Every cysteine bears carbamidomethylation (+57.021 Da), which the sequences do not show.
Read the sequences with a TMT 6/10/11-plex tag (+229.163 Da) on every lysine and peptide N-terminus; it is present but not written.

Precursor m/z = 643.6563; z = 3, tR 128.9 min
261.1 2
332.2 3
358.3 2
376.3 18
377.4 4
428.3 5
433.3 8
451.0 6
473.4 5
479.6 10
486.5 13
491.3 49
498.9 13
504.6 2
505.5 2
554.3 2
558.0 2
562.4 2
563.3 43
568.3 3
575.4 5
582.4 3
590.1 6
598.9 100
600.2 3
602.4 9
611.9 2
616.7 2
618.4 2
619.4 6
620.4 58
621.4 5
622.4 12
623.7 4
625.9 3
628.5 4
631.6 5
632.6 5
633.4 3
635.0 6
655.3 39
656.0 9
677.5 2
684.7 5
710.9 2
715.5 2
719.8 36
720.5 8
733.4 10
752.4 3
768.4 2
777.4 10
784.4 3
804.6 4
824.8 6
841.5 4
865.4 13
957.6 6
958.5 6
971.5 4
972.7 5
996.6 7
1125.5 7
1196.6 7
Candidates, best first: {"QM(+15.99)SCLMEALEDK": "very high"}
PTMs: oxidation on M2 | Chemical formula: C74[13C]8H139N17[15N]2O27S3 | Theoretical neutral mass: 1927.9459 Da | Precursor mass error: +0.6 ppm | Share of listed intensity explained: 70% | Stretches of unproven order: Q1-C4
Labelled peaks:
| m/z | ion |
|---|---|
| 376.3 | y1 |
| 377.4 | y1 M+1 |
| 473.4 | y2-H2O |
| 491.3 | y2 |
| 498.9 | b6^2+ |
| 554.3 | b7-H2O^2+ |
| 563.3 | b7^2+ |
| 598.9 | b8^2+ |
| 602.4 | y3-H2O |
| 620.4 | y3 |
| 621.4 | y3 M+1 |
| 655.3 | b9^2+ |
| 715.5 | y4-H2O |
| 719.8 | b10^2+ |
| 733.4 | y4 |
| 752.4 | b4 |
| 768.4 | b11-H2O^2+ |
| 777.4 | b11^2+ or y11-H2O^2+ |
| 804.6 | y5 |
| 865.4 | b5 |
| 996.6 | b6 |
| 1125.5 | b7 |
| 1196.6 | b8 |

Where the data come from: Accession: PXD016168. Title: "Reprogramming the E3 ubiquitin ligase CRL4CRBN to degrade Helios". The sample was prepared from Homo sapiens. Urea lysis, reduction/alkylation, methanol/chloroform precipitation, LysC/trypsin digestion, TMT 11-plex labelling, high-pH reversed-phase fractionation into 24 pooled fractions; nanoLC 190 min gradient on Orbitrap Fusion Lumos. Protein digestion was performed with trypsin. Mass spectrometer Orbitrap Fusion Lumos, fragmentation CID. Fragment m/z values are accurate only to about 0.5.